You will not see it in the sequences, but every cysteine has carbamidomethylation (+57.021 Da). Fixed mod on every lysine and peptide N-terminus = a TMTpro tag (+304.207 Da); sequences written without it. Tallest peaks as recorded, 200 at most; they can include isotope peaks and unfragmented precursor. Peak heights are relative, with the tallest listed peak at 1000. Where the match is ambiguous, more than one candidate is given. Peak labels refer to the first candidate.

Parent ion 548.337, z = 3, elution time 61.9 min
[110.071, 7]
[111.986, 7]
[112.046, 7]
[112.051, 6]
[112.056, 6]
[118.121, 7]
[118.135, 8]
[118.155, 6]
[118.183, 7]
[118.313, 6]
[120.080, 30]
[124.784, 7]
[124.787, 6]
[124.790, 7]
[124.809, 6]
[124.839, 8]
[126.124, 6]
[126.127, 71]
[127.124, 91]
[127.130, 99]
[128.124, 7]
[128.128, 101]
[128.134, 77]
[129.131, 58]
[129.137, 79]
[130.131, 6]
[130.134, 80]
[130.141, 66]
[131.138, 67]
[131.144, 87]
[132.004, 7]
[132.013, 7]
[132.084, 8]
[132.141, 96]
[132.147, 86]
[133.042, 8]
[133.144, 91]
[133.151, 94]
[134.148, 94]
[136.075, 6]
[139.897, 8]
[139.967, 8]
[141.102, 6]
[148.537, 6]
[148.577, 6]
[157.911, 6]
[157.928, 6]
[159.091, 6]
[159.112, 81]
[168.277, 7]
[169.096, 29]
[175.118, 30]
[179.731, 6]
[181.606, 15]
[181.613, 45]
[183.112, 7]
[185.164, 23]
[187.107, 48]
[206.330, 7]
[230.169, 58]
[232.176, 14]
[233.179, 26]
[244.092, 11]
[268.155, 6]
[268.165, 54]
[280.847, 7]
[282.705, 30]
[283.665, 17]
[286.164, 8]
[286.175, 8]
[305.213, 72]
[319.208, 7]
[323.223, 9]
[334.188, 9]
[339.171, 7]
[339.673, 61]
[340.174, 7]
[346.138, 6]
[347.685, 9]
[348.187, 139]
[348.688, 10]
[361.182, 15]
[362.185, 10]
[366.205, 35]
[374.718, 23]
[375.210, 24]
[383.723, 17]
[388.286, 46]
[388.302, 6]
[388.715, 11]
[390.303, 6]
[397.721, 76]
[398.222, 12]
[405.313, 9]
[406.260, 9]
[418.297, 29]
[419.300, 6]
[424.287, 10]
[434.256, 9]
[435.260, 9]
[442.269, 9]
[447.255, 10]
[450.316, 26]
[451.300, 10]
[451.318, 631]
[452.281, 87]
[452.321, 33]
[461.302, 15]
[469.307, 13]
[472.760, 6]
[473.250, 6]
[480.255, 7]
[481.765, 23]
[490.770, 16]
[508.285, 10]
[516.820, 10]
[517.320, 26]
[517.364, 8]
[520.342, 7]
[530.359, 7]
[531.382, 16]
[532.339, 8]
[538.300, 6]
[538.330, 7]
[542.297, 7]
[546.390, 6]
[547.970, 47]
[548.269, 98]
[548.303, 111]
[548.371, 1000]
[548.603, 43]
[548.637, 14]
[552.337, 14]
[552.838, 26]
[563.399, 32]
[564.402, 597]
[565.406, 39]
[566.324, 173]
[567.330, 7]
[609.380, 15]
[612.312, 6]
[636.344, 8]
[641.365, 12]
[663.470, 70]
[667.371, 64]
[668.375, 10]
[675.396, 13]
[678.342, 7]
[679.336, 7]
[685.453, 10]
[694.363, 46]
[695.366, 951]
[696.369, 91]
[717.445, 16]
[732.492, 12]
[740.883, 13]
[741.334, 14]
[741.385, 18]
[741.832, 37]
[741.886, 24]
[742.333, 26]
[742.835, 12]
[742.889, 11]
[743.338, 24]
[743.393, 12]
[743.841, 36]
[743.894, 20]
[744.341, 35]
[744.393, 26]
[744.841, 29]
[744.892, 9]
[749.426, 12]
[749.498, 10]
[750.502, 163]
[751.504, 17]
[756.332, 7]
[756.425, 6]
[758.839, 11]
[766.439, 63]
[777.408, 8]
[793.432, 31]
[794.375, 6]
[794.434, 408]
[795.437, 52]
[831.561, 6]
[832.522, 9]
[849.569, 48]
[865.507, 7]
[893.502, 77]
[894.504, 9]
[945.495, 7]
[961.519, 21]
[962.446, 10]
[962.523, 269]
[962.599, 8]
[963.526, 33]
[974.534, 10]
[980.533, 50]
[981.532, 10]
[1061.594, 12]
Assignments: 451.318: y1 +K, 564.402: y2 +L, 282.705: y2 2+, 663.470: y3 +V, 750.502: y4 +S, 849.569: y5 +V, 452.281: b1 +F, 566.324: b2 +N, 695.366: b3 +E, 794.434: b4 +V, 893.502: b5 +V, 980.533: b6 +S, 546.390: y2-H2O, 732.492: y4-H2O, 831.561: y5-H2O, 678.342: b3-NH3, 777.408: b4-NH3, 962.523: b6-H2O, 1061.594: b7-H2O, 424.287: a1, 538.330: a2, 667.371: a3, 766.439: a4, 865.507: a5, 159.112: internal-VS-CO, 169.096: internal-VS-H2O, 187.107: internal-VS, 244.092: internal-NE, 268.165: internal-VVS-H2O, 286.175: internal-VVS, 120.080: F immonium, 305.213: intact tag, 126.124: reporter, 126.127: reporter, 127.124: reporter, 127.130: reporter, 128.124: reporter, 128.128: reporter, 128.134: reporter, 129.131: reporter, 129.137: reporter, 130.131: reporter, 130.134: reporter, 130.141: reporter, 131.138: reporter, 131.144: reporter, 132.141: reporter, 132.147: reporter, 133.144: reporter, 133.151: reporter, 134.148: reporter, 452.321: y1 M+1, 565.406: y2 M+1, 567.330: b2 M+1, 668.375: a3 M+1, 696.369: b3 M+1, 751.504: y4 M+1, 795.437: b4 M+1, 894.504: b5 M+1, 963.526: b6-H2O M+1, 981.532: b6 M+1
Suggested sequence: FNEVVSVLK
Confidence in the match: 99%
Mods: only the fixed ones
Elemental formula: C64[13C]14H129N13[15N]4O20
Intensity explained: 63%
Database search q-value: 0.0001
Protein: Unconventional myosin-VI (MYO6, Q9UM54)
Location: 853-861
Species: Homo sapiens
Measured neutral mass: 1641.989 Da

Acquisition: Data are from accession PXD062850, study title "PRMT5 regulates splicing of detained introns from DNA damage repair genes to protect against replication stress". This one is from Homo sapiens. Experimental condition: material: Merkel cell carcinoma cells. Protein digestion was performed with trypsin. Precursors were fragmented using HCD; instrument: Orbitrap Eclipse.